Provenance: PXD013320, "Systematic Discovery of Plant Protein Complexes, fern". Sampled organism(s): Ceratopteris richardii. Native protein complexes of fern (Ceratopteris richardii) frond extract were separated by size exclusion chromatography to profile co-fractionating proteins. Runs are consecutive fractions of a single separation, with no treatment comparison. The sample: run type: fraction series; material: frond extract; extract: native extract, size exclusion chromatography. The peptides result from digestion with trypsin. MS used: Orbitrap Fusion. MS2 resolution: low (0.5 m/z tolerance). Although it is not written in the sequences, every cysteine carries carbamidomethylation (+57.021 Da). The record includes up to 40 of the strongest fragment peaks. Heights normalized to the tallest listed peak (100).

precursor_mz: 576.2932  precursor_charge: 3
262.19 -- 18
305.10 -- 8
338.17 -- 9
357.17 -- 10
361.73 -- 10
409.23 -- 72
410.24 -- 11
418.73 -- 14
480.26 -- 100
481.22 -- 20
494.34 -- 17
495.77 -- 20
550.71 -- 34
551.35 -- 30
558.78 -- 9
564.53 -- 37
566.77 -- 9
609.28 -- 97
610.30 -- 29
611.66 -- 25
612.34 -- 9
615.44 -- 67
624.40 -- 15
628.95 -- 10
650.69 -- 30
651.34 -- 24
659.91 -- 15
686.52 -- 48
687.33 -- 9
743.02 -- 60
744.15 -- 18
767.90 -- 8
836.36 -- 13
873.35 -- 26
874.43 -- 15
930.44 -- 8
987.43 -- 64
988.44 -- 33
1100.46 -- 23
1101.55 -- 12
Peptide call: ELIDKYEGGLEAFSR, probability 99%
Formula: C77H119N19O26; Precursor mass error: +0.2 ppm; Matched intensity: 81%; Backbone bonds with an ion: 10 of 14; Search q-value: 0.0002; Source protein: 1,4-alpha-glucan branching enzyme (KP509_17G017100, A0A8T2SVY4); Position in protein: 187-201; Species: Ceratopteris richardii; Neutral mass: 1725.858 Da; Order not fixed by the main ion series: E1-L2, Y6-E7, S14-R15
Peak identities:
y(4) 480.26
y(5) 609.28
y(3) 409.23
b(11)-18^2 615.44
b(9)-18 987.43
y(13)^2 743.02
y(12)^2 686.52
y(10)^2 564.53
b(10)-18^2 550.71
b(9)-18 M+1 988.44
y(5) M+1 610.30
b(7)-18 873.35
y(4) M+1 481.22
y(13)^3 495.77
y(2) 262.19
b(9)-18^2 494.34
b(7)-18 M+1 874.43
b(11)^2 624.40
b(12)^2 659.91
y(8)^2 418.73
y(8) 836.36
y(3) M+1 410.24
y(11)^2 628.95
y(6)^2 361.73
b(3)-18 338.17
b(8)-18 930.44
y(5)^2 305.10
b(14)-18^2 767.90